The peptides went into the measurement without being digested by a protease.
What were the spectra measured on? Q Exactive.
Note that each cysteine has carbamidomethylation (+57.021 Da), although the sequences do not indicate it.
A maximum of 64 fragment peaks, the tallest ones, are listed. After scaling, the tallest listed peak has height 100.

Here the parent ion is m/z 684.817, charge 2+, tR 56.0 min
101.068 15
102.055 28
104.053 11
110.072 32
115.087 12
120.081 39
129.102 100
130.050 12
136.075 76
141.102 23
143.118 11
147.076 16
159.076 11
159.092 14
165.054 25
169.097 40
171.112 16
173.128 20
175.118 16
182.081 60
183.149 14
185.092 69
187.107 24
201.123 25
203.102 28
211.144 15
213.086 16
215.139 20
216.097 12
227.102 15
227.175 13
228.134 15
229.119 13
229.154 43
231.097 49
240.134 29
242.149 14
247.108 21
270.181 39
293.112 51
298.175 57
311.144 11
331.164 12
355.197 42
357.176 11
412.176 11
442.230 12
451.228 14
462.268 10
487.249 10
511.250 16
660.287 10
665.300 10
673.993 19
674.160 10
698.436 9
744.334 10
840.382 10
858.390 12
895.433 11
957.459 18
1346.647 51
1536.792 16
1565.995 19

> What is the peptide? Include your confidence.
[+42.0106]-AALGSSSQNVTEY
Confidence: 0.99

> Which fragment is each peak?
136.075 imm(Y), 185.092 b2, 182.081 y1, 298.175 b3, 293.112 y2-H2O, 355.197 b4, 270.181 a3, 102.055 imm(E), 957.459 b10, 511.250 y4, 242.149 int. ALG, 858.390 b9, 442.230 b5, 412.176 y3, 840.382 y7